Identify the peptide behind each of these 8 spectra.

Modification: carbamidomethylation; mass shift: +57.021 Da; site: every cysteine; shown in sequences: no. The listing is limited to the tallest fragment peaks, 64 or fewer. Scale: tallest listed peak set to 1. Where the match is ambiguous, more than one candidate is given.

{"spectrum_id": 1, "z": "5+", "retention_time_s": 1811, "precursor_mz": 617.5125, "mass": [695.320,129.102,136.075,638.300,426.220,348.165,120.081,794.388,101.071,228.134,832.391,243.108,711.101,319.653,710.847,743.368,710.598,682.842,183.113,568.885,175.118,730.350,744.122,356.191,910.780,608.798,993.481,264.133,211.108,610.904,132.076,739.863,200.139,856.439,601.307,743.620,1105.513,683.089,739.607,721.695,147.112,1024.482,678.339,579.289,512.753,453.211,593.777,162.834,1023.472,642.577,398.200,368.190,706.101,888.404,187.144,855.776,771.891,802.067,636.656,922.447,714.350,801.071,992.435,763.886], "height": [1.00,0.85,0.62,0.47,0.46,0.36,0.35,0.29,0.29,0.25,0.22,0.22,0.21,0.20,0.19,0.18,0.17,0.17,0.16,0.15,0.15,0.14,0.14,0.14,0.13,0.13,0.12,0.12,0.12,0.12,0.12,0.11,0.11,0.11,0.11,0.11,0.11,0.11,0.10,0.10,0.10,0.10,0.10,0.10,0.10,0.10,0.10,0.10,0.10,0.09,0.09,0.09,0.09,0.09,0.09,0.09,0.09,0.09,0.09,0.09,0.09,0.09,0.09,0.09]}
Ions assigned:
- 175.118: y1
- 426.220: y3
- 638.300: y5
- 319.653: y5²⁺
- 695.320: y6
- 348.165: y6²⁺
- 922.447: y8
- 593.777: y10²⁺
- 832.391: y14²⁺
- 678.339: y17³⁺
- 855.776: y21³⁺
- 228.134: b2
- 356.191: b3
- 794.388: b6
- 453.211: y8-NH3²⁺
- 730.350: y12-H2O²⁺
- 211.108: b2-NH3
- 200.139: a2
- 243.108: NQ internal
- 101.071: Q immonium
- 120.081: F immonium
- 136.075: Y immonium
Possible sequences:
- LNQYFQKEKIQGEYKYTQVGPDHNR, secure, 99%
Molecular formula: C138H207N39O42
Observed mass: 3082.526 Da

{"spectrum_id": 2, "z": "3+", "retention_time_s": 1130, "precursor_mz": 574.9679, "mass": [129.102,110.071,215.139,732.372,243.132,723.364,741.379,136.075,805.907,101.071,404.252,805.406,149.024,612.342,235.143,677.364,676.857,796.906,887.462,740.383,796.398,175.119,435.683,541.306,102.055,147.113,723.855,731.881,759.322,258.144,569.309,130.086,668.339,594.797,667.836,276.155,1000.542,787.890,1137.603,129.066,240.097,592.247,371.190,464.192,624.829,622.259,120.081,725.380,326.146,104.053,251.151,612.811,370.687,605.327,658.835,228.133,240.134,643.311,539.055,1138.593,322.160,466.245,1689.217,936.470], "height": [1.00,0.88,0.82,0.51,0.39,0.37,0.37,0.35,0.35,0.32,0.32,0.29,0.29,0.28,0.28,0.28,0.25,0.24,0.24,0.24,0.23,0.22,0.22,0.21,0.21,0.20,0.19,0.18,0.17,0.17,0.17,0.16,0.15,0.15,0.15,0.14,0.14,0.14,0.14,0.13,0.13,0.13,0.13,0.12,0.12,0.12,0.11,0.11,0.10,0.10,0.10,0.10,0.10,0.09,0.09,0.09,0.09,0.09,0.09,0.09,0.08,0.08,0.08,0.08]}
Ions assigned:
- 147.113: y1
- 276.155: y2
- 404.252: y3
- 541.306: y4
- 612.342: y5
- 887.462: y7
- 1000.542: y8
- 1137.603: y9
- 569.309: y9²⁺
- 676.857: y11²⁺
- 805.406: y13²⁺
- 243.132: b2
- 371.190: b3
- 129.102: y1-H2O
- 130.086: y1-NH3
- 258.144: y2-H2O
- 723.364: y6-NH3
- 624.829: y10-NH3²⁺
- 667.836: y11-H2O²⁺
- 668.339: y11-NH3²⁺
- 731.881: y12-H2O²⁺
- 732.372: y12-NH3²⁺
- 796.398: y13-H2O²⁺
- 796.906: y13-NH3²⁺
- 215.139: a2
- 251.151: HL internal
- 101.071: Q immonium
- 102.055: E immonium
- 110.071: H immonium
- 120.081: F immonium
- 677.364: y11²⁺ isotope
- 805.907: y13²⁺ isotope
Possible sequences:
- IEQSQHLFQAHKEK, secure, 99%
Molecular formula: C76H119N23O23
Observed mass: 1721.882 Da

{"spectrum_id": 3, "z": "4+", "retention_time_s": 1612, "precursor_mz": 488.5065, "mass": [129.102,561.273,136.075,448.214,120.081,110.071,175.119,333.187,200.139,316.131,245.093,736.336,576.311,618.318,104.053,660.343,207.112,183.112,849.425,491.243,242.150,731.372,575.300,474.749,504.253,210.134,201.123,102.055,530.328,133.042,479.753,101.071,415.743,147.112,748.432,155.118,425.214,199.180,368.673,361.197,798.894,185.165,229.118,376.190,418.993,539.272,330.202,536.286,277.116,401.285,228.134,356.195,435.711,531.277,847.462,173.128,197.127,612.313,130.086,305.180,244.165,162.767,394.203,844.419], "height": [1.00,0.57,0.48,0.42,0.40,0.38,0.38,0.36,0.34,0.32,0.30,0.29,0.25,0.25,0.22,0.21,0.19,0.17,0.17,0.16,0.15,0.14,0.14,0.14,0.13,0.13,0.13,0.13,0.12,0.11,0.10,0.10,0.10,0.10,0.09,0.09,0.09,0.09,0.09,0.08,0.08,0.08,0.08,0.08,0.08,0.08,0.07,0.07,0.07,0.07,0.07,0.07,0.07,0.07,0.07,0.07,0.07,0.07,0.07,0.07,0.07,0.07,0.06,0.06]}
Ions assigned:
- 175.119: y1
- 333.187: y3
- 448.214: y4
- 576.311: y5
- 736.336: y6
- 368.673: y6²⁺
- 849.425: y7
- 425.214: y7²⁺
- 474.749: y8²⁺
- 539.272: y9²⁺
- 575.300: y14³⁺
- 228.134: b2
- 200.139: a2
- 102.055: E immonium
- 120.081: F immonium
- 133.042: C(cam) immonium
Possible sequences:
- NLKKENFEVLCKDGTR, secure, 99%
Molecular formula: C83H139N25O27S
Observed mass: 1949.997 Da

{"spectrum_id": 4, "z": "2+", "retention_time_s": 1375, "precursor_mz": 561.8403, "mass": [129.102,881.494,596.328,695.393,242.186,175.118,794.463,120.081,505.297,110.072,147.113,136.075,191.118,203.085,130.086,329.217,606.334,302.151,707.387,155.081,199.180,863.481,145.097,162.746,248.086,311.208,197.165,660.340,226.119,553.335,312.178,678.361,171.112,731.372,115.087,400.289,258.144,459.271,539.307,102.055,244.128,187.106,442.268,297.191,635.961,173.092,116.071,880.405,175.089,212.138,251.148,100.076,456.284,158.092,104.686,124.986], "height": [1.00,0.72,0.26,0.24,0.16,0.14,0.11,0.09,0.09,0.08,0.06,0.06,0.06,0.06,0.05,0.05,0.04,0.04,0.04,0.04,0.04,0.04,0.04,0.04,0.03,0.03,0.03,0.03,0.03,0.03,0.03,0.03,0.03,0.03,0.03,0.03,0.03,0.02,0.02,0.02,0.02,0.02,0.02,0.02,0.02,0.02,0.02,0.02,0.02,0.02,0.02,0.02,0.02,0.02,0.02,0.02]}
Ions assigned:
- 175.118: y1
- 312.178: y2
- 539.307: y4
- 596.328: y5
- 695.393: y6
- 794.463: y7
- 881.494: y8
- 505.297: y9²⁺
- 242.186: b2
- 329.217: b3
- 158.092: y1-NH3
- 678.361: y6-NH3
- 863.481: y8-H2O
- 311.208: b3-H2O
- 187.106: SV internal
- 251.148: LH internal
- 110.072: H immonium
Possible sequences:
- LKSVVGNLHR, secure, 99%
Molecular formula: C49H87N17O13
Observed mass: 1121.666 Da

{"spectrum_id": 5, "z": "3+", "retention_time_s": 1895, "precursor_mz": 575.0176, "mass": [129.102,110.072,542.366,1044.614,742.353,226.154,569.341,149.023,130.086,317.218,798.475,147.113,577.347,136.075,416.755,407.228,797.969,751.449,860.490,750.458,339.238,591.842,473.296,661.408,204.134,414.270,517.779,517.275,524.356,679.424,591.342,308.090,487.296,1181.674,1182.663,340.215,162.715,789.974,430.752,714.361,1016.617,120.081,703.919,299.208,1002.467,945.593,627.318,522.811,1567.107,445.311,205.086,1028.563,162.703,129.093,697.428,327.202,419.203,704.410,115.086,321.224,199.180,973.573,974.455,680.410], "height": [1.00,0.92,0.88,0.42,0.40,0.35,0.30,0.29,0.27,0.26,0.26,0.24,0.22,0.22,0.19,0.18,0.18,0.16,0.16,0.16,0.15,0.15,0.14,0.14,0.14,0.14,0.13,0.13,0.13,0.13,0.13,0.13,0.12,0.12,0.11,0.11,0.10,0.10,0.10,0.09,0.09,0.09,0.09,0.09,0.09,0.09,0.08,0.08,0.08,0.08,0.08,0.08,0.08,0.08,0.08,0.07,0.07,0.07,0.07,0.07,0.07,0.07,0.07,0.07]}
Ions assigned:
- 147.113: y1
- 204.134: y2
- 317.218: y3
- 445.311: y4
- 542.366: y5
- 679.424: y6
- 340.215: y6²⁺
- 750.458: y7
- 797.969: y14²⁺
- 697.428: b6
- 860.490: b7
- 430.752: b7²⁺
- 973.573: b8
- 487.296: b8²⁺
- 1044.614: b9
- 522.811: b9²⁺
- 1181.674: b10
- 591.342: b10²⁺
- 703.919: b12²⁺
- 129.102: y1-H2O
- 130.086: y1-NH3
- 299.208: y3-H2O
- 680.410: b6-NH3
- 751.449: b13-H2O²⁺
- 1016.617: a9
- 569.341: parent-NH3³⁺
- 226.154: PK internal
- 339.238: PKL internal
- 110.072: H immonium
- 136.075: Y immonium
- 591.842: b10²⁺ isotope
- 798.475: y14²⁺ isotope
Possible sequences:
- KLDRLAYIAHPKLGK, secure, 99%
Molecular formula: C80H135N23O19
Observed mass: 1722.031 Da

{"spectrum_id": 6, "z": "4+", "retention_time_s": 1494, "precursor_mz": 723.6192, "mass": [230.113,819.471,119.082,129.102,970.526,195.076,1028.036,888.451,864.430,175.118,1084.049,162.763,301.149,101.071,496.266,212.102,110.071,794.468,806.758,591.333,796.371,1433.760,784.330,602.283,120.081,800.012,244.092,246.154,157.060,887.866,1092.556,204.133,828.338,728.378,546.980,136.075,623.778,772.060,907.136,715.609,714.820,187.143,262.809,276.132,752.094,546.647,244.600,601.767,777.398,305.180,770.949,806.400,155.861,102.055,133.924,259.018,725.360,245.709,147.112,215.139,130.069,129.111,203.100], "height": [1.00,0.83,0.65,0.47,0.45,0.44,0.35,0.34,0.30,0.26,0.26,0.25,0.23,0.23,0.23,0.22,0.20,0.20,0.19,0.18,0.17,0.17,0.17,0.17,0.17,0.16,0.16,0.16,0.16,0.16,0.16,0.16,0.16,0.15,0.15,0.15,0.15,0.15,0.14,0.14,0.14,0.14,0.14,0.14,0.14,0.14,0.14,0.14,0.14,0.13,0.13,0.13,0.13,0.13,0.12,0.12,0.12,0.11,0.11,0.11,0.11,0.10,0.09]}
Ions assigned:
- 147.112: y1
- 204.133: y2
- 305.180: y3
- 770.949: y15²⁺
- 819.471: y16²⁺
- 546.647: y16³⁺
- 970.526: y19²⁺
- 1028.036: y20²⁺
- 728.378: y21³⁺
- 777.398: y22³⁺
- 864.430: y25³⁺
- 230.113: b2
- 301.149: b3
- 129.102: y1-H2O
- 212.102: b2-H2O
- 101.071: Q immonium
- 102.055: E immonium
- 120.081: F immonium
- 546.980: y16³⁺ isotope
Possible sequences:
- TQASSSFQDSSQPAGKAEGIREPKVTGK, probable, 90%
Molecular formula: C121H199N37O45
Observed mass: 2890.448 Da

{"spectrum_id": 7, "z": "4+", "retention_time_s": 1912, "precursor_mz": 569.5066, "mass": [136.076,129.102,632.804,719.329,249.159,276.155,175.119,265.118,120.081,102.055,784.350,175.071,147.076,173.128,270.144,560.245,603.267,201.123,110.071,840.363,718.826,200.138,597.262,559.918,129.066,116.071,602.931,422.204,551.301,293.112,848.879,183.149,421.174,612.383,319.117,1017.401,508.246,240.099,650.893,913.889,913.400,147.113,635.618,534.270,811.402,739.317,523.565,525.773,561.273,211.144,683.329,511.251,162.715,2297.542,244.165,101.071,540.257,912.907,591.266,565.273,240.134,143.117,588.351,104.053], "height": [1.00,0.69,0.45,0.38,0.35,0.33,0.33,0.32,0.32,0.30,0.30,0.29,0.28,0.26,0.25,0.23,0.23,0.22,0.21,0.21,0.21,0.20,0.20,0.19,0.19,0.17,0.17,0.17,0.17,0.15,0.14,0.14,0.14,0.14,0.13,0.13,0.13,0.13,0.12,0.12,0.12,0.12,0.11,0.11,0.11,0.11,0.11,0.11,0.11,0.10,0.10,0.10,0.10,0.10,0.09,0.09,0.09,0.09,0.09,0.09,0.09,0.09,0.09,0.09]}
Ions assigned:
- 175.119: y1
- 551.301: y4
- 276.155: y4²⁺
- 632.804: y10²⁺
- 422.204: y10³⁺
- 718.826: y12²⁺
- 784.350: y13²⁺
- 912.907: y15²⁺
- 175.071: b2
- 534.270: y4-NH3
- 270.144: b3-H2O
- 147.076: a2
- 421.174: YEQ internal
- 101.071: Q immonium
- 102.055: E immonium
- 104.053: M immonium
- 110.071: H immonium
- 136.076: Y immonium
Possible sequences:
- SSLYEQMGDHKMAMDGYRR, probable, 90%
Molecular formula: C94H147N29O31S3
Observed mass: 2273.997 Da

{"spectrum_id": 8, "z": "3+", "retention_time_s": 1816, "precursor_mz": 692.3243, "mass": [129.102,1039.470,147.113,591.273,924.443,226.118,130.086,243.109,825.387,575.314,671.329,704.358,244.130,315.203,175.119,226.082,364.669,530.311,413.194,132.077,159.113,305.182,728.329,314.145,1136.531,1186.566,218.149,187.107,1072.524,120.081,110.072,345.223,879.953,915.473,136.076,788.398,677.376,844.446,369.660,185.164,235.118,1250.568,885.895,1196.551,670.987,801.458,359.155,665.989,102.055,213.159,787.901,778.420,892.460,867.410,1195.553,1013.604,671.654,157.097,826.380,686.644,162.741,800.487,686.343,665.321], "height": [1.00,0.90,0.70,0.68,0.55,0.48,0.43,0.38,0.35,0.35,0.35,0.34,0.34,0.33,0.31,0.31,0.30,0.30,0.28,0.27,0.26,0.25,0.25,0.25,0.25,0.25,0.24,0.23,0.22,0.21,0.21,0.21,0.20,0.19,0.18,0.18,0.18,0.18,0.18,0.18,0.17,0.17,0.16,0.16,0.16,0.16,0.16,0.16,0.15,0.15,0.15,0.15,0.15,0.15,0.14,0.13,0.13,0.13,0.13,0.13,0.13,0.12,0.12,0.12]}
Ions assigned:
- 147.113: y1
- 218.149: y2
- 305.182: y3
- 591.273: y6
- 728.329: y7
- 364.669: y7²⁺
- 825.387: y8
- 413.194: y8²⁺
- 530.311: b4
- 677.376: b5
- 778.420: b6
- 892.460: b7
- 1136.531: b9
- 1250.568: b10
- 885.895: b15²⁺
- 129.102: y1-H2O
- 130.086: y1-NH3
- 665.321: b11-H2O²⁺
- 670.987: parent-CH4SO³⁺
- 686.644: parent-NH3³⁺
- 102.055: E immonium
- 110.072: H immonium
- 120.081: F immonium
Possible sequences:
- RIM(ox)LFTNEDNPHGNDSAK, secure, 99%
Molecular formula: C86H135N27O31S
Observed mass: 2073.951 Da

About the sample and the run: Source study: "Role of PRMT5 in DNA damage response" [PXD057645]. Taxonomy: Homo sapiens. The study examines PRMT5, a symmetric arginine dimethyltransferase, and its interacting nuclear and mitochondrial proteins in human cells, and evaluates arginine methylation of these partners. Recorded for this sample: treatment: untreated. Digestion: trypsin. Measured on Orbitrap Exploris 240 (HCD).